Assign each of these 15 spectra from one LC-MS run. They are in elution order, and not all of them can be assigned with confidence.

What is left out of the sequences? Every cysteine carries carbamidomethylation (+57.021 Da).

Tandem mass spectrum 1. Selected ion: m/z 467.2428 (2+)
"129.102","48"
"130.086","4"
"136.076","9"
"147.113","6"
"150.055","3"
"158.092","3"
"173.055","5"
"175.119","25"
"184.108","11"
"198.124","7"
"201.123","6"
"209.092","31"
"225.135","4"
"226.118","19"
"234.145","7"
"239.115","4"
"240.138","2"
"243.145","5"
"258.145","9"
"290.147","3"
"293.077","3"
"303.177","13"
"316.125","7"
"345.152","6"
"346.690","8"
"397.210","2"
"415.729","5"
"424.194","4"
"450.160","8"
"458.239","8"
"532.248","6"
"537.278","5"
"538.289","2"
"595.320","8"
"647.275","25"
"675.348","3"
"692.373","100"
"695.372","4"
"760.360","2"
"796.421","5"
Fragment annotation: 147.113: y(1) +K, 234.145: y(2) +S, 397.210: y(3) +Y, 695.372: y(6) +GQL, 796.421: y(7) +T, 239.115: b(2) +HT, 424.194: b(4) +GQ, 537.278: b(5) +L, 129.102: y(1)-H2O, 130.086: y(1)-NH3, 458.239: precursor-H2O^2+, 136.076: immonium Y
Match: HTGQLYSK (prob. 90%)
Explained intensity: 25%
From protein: Apolipoprotein Ba (apoba, A0A8C4DSJ0)

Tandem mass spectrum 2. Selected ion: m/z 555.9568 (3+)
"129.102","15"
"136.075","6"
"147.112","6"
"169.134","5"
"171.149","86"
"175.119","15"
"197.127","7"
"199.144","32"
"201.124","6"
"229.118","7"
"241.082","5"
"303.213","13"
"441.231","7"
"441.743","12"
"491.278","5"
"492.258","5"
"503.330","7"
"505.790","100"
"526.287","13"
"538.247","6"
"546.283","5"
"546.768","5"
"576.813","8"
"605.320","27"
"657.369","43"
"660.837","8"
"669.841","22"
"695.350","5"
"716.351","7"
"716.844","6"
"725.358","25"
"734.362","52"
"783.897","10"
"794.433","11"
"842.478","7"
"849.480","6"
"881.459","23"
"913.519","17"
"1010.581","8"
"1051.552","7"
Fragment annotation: 175.119: y(1) +R, 303.213: y(2) +K, 657.369: y(5) +PQE, 794.433: y(6) +H, 881.459: y(7) +S, 441.231: y(7)^2+, 526.287: y(9)^2+ +GI, 576.813: y(10)^2+ +T, 605.320: y(11)^2+ +G, 669.841: y(12)^2+ +E, 734.362: y(13)^2+ +E, 783.897: y(14)^2+ +V, 199.144: b(2) +VV, 660.837: y(12)-H2O^2+, 725.358: y(13)-H2O^2+, 171.149: a(2), 201.124: internal-IS, 229.118: internal-VE
Match: VVEEGTGISHPQEKR (prob. 99%)
Explained intensity: 62%

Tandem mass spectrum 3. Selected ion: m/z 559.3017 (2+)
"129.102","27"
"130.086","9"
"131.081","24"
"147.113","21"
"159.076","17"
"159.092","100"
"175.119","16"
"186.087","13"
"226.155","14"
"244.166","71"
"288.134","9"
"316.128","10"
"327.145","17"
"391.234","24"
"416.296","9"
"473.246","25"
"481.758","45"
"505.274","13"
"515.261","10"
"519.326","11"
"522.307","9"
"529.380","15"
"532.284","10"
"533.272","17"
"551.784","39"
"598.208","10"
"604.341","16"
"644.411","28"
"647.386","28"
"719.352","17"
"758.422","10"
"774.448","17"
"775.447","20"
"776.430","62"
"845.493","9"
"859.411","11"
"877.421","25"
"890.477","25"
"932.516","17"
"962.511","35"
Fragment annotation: 175.119: y(1) +R, 505.274: y(5), 604.341: y(6) +V, 774.448: y(8) +GL, 845.493: y(9) +A, 932.516: y(10) +S, 186.087: b(2) +GQ
Match: GQSAGLVSSVGR (prob. 90%)
Explained intensity: 11%
From protein: Inter-alpha-trypsin inhibitor heavy chain 3b, tandem duplicate 1 (LOC127372346, A0A8P4KPX1)

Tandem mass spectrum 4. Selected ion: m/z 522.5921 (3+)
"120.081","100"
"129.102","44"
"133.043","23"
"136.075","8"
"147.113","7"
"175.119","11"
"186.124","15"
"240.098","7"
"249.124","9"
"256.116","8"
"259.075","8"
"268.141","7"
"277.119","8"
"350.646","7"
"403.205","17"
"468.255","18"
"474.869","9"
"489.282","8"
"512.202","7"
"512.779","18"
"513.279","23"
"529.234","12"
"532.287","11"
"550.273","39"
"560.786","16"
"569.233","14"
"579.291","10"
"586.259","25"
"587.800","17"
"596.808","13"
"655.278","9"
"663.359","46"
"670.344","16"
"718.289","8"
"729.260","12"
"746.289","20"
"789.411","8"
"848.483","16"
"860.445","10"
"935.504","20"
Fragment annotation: 147.113: y(1) +K, 789.411: y(6), 860.445: y(7) +A, 560.786: y(9)^2+ +PY, 129.102: y(1)-H2O, 587.800: y(10)-NH3^2+, 259.075: b(2)-NH3, 136.075: immonium Y
Match: QM[Oxidation]VAPYAEDLREK (prob. 90%)
Explained intensity: 17%
From protein: Apolipoprotein A-IV (LOC127366627, A0A8C4DA12)

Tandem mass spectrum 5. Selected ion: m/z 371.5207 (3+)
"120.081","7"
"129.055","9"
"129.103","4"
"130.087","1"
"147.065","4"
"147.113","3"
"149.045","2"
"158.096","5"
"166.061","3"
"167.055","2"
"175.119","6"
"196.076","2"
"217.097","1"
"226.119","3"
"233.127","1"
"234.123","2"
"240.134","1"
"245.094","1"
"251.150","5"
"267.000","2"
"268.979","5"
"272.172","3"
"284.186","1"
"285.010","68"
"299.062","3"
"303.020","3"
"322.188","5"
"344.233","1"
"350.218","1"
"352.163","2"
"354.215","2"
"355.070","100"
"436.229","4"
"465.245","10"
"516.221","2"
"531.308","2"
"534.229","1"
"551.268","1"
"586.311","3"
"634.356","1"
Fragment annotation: 175.119: y(1) +R, 322.188: y(2) +F, 436.229: y(3) +N, 251.150: b(2) +IH, 350.218: b(3) +V, 465.245: b(4) +D, 233.127: b(4)^2+, 534.229: y(4)-NH3, 120.081: immonium F
Match: IHVDPDNFR (prob. 45%); or LHVDPDNFR (prob. 45%)

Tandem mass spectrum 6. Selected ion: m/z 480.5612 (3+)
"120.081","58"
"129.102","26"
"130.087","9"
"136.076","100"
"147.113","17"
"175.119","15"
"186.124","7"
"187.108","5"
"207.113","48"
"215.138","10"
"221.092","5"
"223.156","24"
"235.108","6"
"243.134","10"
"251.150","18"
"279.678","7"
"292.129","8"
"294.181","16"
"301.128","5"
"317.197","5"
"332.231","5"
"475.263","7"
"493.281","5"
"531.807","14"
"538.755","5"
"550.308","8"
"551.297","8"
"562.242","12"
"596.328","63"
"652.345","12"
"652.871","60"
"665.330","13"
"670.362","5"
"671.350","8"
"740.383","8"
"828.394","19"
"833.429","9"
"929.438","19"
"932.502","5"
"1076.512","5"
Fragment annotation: 175.119: y(1) +R, 317.197: y(3) +AA, 551.297: y(5) +AY, 652.345: y(6) +T, 301.128: b(2) +YH, 562.242: b(4) +FN, 120.081: immonium F, 136.076: immonium Y
Match: YHFNPETAYAAR (prob. 99%)
Explained intensity: 31%
From protein: Complement component c3b, tandem duplicate 1 (LOC127354096, A0A8C4GSL5)

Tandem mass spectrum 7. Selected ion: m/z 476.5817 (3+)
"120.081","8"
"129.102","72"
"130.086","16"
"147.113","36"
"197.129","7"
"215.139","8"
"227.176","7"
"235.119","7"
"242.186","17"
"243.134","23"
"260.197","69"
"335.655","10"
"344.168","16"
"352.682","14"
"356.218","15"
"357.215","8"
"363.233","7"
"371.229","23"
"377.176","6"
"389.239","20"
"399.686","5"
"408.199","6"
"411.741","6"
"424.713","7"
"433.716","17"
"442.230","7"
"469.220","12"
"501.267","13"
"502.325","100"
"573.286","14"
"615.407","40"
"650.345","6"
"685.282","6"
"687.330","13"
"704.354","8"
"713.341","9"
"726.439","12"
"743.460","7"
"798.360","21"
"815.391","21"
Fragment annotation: 147.113: y(1) +K, 501.267: y(4) +PEQ, 235.119: b(2) +PH, 469.220: b(4) +AY, 713.341: b(6) +PF, 129.102: y(1)-H2O, 130.086: y(1)-NH3, 120.081: immonium F
Match: PHAYPFLTPEQK (prob. 90%)
Explained intensity: 24%

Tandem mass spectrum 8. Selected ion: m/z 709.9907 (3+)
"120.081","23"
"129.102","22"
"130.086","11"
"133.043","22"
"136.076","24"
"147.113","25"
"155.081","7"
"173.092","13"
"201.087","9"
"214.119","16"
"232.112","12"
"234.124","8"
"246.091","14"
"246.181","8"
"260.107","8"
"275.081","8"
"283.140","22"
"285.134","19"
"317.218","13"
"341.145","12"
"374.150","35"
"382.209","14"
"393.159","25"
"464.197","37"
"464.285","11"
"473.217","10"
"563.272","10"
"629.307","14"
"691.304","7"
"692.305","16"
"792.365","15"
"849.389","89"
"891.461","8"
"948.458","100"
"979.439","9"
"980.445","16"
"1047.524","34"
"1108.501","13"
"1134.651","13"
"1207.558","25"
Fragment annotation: 147.113: y(1) +K, 201.087: b(2) +AE, 129.102: y(1)-H2O, 130.086: y(1)-NH3, 173.092: a(2), 133.043: immonium C(cam), 136.076: immonium Y
Match: AECEEYCGVVKDDAELLK (prob. 60%)
Further peaks fit a co-eluting peptide: VNCVVGYSGFYR (2+), giving 214.119: b(2), 374.150: b(3), 473.217: b(4), 629.307: b(6), 792.365: y(6), 849.389: y(7), 948.458: y(8), 1047.524: y(9), 1207.558: y(10)

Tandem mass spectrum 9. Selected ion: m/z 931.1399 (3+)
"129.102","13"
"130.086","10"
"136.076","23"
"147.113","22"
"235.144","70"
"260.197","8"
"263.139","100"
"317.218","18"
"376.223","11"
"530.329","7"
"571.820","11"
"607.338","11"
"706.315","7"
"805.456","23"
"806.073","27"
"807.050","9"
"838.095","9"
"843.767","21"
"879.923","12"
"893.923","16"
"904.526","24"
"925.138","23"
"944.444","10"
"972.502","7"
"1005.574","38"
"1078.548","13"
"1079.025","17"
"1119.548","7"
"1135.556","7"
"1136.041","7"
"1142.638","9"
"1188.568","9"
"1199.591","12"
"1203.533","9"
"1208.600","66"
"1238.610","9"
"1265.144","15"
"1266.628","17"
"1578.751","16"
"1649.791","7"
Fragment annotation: 147.113: y(1) +K, 260.197: y(2) +L, 317.218: y(3) +G, 530.329: y(5) +NV, 805.456: y(7) +FQ, 904.526: y(8) +V, 1005.574: y(9) +T, 1142.638: y(10) +H, 571.820: y(10)^2+, 607.338: y(11)^2+ +A, 972.502: y(17)^2+, 1078.548: y(19)^2+ +PD, 1208.600: y(21)^2+ +PY, 806.073: y(21)^3+, 1265.144: y(22)^2+ +L, 843.767: y(22)^3+, 263.139: b(2) +YV, 376.223: b(3) +L, 1119.548: b(9), 1578.751: b(13), 1649.791: b(14) +A, 893.923: b(15)^2+ +H, 944.444: b(16)^2+ +T, 1188.568: b(20)^2+, 129.102: y(1)-H2O, 130.086: y(1)-NH3, 1199.591: y(21)-H2O^2+, 235.144: a(2), 925.138: precursor-H2O^3+, 136.076: immonium Y
Match: YVLPYPDRDEKSDAHTVFQNVGLK (prob. 99%)
Explained intensity: 86%
From protein: Alpha-2-macroglobulin (LOC127362165, A0A8P4G730)

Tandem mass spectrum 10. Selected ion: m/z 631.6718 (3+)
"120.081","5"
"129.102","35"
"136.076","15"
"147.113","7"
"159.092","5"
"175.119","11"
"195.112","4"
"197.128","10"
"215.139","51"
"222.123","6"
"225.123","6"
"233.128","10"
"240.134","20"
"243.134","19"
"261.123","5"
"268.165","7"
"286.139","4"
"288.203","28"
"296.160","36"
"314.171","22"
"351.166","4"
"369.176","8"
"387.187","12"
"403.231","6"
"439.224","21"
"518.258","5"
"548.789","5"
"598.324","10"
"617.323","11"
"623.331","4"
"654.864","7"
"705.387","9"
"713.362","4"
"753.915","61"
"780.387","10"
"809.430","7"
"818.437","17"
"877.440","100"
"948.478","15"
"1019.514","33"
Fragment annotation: 175.119: y(1) +R, 548.789: y(8)^2+, 598.324: y(9)^2+ +V, 654.864: y(10)^2+ +I, 705.387: y(11)^2+ +T, 753.915: y(12)^2+ +P, 818.437: y(13)^2+ +E, 387.187: b(3) +EKE, 809.430: y(13)-H2O^2+, 240.134: b(2)-H2O, 369.176: b(3)-H2O, 120.081: immonium F, 136.076: immonium Y
Match: EKEPTIVYMPLFNRR (prob. 99%)
Explained intensity: 29%
From protein: PLA2c domain-containing protein (LOC127356989, A0A8C4P078)
Further peaks fit a co-eluting peptide: EIAAPYVDDLR (2+), giving 243.134: b(2), 288.203: y(2), 314.171: b(3), 403.231: y(3), 518.258: y(4), 617.323: y(5), 780.387: y(6), 877.440: y(7), 948.478: y(8), 1019.514: y(9)

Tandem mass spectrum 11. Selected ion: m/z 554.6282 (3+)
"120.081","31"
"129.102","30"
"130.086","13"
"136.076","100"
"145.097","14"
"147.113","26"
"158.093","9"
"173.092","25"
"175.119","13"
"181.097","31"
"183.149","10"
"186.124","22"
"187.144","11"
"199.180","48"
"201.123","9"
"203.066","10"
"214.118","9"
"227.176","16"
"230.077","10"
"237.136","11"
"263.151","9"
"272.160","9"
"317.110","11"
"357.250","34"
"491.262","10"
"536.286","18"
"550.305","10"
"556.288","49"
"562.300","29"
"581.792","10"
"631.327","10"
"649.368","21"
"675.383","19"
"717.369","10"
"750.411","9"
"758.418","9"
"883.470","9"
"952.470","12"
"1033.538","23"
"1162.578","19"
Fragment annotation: 147.113: y(1) +K, 357.250: y(3) +PI, 129.102: y(1)-H2O, 130.086: y(1)-NH3, 272.160: internal-SAL, 120.081: immonium F, 136.076: immonium Y
Match: YCFVEHSALVVPIK (prob. 60%)

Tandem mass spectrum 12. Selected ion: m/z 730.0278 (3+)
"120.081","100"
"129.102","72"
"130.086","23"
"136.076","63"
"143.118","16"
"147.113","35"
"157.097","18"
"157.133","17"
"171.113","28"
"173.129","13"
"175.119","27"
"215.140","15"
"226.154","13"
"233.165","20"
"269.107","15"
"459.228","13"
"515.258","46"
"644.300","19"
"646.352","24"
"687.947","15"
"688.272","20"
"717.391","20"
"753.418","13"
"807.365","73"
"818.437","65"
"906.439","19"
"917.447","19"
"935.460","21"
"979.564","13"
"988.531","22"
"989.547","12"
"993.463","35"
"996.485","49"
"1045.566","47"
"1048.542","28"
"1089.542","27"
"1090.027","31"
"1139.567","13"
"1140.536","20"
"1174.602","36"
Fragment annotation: 175.119: y(1) +R, 515.258: y(4) +PQD, 644.300: y(5) +E, 807.365: y(6) +Y, 906.439: y(7) +V, 993.463: y(8) +S, 1140.536: y(9) +F, 935.460: b(9), 1048.542: b(10) +L, 917.447: b(9)-H2O, 459.228: b(9)-H2O^2+, 120.081: immonium F, 136.076: immonium Y
Match: FRVTGASESLFSVYEPQDR (prob. 90%)
Explained intensity: 41%
Further peaks fit a co-eluting peptide: LGIEGGITAGDVTVR (2+), giving 171.113: b(2), 646.352: y(6), 717.391: y(7), 818.437: y(8), 1045.566: y(11), 1174.602: y(12)

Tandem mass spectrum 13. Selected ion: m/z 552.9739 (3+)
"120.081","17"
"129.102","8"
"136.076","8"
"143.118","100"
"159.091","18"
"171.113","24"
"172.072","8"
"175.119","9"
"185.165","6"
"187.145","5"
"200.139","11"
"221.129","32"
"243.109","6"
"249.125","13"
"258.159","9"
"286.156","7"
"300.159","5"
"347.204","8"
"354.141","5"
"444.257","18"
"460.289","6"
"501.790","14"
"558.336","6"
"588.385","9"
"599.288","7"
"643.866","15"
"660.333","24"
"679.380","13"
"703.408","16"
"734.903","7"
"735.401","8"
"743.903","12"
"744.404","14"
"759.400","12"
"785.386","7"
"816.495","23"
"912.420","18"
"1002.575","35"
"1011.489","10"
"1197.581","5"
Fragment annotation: 175.119: y(1) +R, 347.204: y(3) +TA, 460.289: y(4) +L, 588.385: y(5) +K, 703.408: y(6) +D, 816.495: y(7) +L, 1002.575: y(8) +W, 501.790: y(8)^2+, 558.336: y(9)^2+ +I, 643.866: y(11)^2+ +GN, 679.380: y(12)^2+ +A, 743.903: y(13)^2+ +E, 171.113: b(2) +GI, 300.159: b(3) +E, 734.903: y(13)-H2O^2+, 735.401: y(13)-NH3^2+, 143.118: a(2), 172.072: internal-GN, 243.109: internal-AGN, 159.091: immonium W, 744.404: y(13)^2+ M+1
Match: GIEAGNIWLDKLTAR (prob. 99%)
Explained intensity: 62%
From protein: Apolipoprotein Ba (apoba, A0A8C4DSJ0)
Further peaks fit a co-eluting peptide: QVPTVMEIVSEPATR (3+), giving 444.257: y(4), 660.333: y(6), 759.400: y(7), 785.386: b(7)

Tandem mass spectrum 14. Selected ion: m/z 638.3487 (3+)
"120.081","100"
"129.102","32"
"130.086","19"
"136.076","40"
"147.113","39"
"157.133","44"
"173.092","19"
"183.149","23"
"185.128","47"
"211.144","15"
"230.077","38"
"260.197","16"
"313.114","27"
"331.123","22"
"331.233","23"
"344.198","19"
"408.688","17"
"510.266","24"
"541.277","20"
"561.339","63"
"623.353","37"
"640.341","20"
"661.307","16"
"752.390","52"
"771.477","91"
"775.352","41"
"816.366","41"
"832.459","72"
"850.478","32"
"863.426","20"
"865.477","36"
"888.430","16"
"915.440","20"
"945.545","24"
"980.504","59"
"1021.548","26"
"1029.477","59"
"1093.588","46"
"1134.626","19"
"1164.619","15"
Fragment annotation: 147.113: y(1) +K, 561.339: y(5), 771.477: y(7) +PL, 816.366: b(7), 408.688: b(7)^2+, 915.440: b(8) +V, 1029.477: b(9) +N, 130.086: y(1)-NH3, 129.102: a(2), 344.198: internal-PFV, 120.081: immonium F
Match: VGDRQMEVNIPLPFVAK (prob. 90%)
Explained intensity: 36%
From protein: Vitellogenin domain-containing protein (pum2, A0A8C4GTF6)
Further peaks fit a co-eluting peptide: DNTIDCIIAIK (2+), giving 230.077: b(2), 260.197: y(2), 331.123: b(3), 331.233: y(3), 832.459: y(7), 945.545: y(8)

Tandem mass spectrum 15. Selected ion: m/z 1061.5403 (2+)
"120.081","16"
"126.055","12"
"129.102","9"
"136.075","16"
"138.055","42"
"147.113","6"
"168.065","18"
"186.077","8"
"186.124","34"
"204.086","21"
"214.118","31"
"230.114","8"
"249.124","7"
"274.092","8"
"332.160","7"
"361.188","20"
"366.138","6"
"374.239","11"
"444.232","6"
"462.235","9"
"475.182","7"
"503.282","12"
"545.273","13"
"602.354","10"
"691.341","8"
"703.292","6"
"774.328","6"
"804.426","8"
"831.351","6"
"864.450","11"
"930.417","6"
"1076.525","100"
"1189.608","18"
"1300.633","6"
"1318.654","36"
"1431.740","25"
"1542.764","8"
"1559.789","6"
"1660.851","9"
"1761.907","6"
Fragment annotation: 147.113: y(1) +K, 374.239: y(4) +AGV, 503.282: y(5) +E, 602.354: y(6) +V, 864.450: y(8) +FD, 1076.525: y(10) +PD, 1189.608: y(11) +I, 1318.654: y(12) +E, 1431.740: y(13) +I, 1559.789: y(14) +Q, 1660.851: y(15) +T, 214.118: b(2) +NV, 361.188: b(3) +F, 462.235: b(4) +T, 691.341: b(6) +TQ, 804.426: b(7) +I, 129.102: y(1)-H2O, 1300.633: y(12)-H2O, 1542.764: y(14)-NH3, 545.273: b(5)-H2O, 186.124: a(2), 230.114: internal-TQ, 249.124: internal-FT, 475.182: internal-PDFD, 703.292: internal-PDFDVE, 120.081: immonium F
Match: NVFTTQIEIPDFDVEAGVK (prob. 99%)
Explained intensity: 72%
From protein: Vitellogenin domain-containing protein (pum2, A0A8C4GTF6)

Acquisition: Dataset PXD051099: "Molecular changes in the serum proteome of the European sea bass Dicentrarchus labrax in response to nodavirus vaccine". Derived from Dicentrarchus labrax. Conditions of this sample: material: blood serum. Digestion was done with trypsin. Recorded on Orbitrap Exploris 480.